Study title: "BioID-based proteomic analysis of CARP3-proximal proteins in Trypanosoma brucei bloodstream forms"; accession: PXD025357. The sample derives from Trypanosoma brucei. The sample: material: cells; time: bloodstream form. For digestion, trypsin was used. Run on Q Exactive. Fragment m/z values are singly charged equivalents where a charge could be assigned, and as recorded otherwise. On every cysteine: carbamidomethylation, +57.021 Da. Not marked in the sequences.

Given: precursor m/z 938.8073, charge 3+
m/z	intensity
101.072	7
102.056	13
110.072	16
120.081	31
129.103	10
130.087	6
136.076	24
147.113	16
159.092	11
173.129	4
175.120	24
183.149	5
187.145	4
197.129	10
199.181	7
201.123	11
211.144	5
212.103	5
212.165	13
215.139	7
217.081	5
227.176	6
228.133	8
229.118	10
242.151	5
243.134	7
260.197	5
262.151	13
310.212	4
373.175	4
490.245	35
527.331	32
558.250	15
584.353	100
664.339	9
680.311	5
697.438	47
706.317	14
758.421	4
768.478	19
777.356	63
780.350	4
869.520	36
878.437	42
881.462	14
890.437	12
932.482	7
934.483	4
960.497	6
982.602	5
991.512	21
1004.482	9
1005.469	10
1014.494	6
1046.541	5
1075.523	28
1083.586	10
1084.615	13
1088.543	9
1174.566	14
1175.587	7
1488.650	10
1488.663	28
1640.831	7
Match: DLGSGQPLLQSM[+15.9949]ALNVVANIASEPMSR (confidence 0.99)
Chemical formula: C118H200N34O41S2
Precursor error: -1.8 ppm
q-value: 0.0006
Source protein: AP-1 complex subunit gamma (Tb04.5E12.910, Q580A4)
Location: 109-135
Species: Trypanosoma brucei
Measured neutral mass: 2813.400 Da
Assignments:
101.072	7	imm Q
102.056	13	imm E
110.072	16	none
120.081	31	none
129.103	10	none
130.087	6	none
136.076	24	none
147.113	16	none
159.092	11	none
173.129	4	none
175.120	24	y1
183.149	5	none
187.145	4	none
197.129	10	none
199.181	7	none
201.123	11	a2
211.144	5	none
212.103	5	none
212.165	13	none
215.139	7	none
217.081	5	none
227.176	6	none
228.133	8	none
229.118	10	b2
242.151	5	none
243.134	7	none
260.197	5	none
262.151	13	y2
310.212	4	none
373.175	4	b4
490.245	35	y4
527.331	32	none
558.250	15	b6
584.353	100	none
664.339	9	none
680.311	5	none
697.438	47	none
706.317	14	y6
758.421	4	none
768.478	19	none
777.356	63	y7
780.350	4	none
869.520	36	none
878.437	42	none
881.462	14	b9
890.437	12	y8
932.482	7	none
934.483	4	none
960.497	6	none
982.602	5	none
991.512	21	b10-18
1004.482	9	y9
1005.469	10	none
1014.494	6	none
1046.541	5	none
1075.523	28	y10
1083.586	10	none
1084.615	13	none
1088.543	9	none
1174.566	14	none
1175.587	7	none
1488.650	10	none
1488.663	28	none
1640.831	7	b16